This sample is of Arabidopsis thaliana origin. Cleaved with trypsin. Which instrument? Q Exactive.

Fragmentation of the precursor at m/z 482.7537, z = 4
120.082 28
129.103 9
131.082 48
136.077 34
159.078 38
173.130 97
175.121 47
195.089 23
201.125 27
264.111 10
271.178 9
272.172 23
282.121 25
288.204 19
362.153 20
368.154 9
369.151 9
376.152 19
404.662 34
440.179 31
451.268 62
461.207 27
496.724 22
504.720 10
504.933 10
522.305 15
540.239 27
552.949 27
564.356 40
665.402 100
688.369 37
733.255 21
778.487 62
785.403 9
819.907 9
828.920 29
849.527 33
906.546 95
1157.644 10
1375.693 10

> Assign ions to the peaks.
[(175.12, "y1"), (288.20, "y2"), (451.27, "y3"), (564.36, "y4"), (665.40, "y5"), (778.49, "y6"), (849.53, "y7"), (906.55, "y8"), (522.31, "y9^2"), (1157.64, "y11"), (688.37, "y13^2"), (504.93, "y14^3"), (785.40, "y15^2"), (828.92, "y16^2"), (552.95, "y16^3"), (159.08, "b2"), (540.24, "b12^2"), (271.18, "y2-NH3"), (819.91, "y16-H2O^2"), (131.08, "a2"), (173.13, "internal SI-CO"), (195.09, "internal GH"), (201.13, "internal SI"), (264.11, "internal SGH-H2O"), (282.12, "internal SGH"), (369.15, "internal SGHS"), (136.08, "imm(Y)")]

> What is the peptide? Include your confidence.
1. ASISGHSMGGHGALTIYLR [0.99]

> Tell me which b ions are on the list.
b2 and b12.

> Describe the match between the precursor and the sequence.
The expected m/z is 482.7506, making the error +6.4 ppm.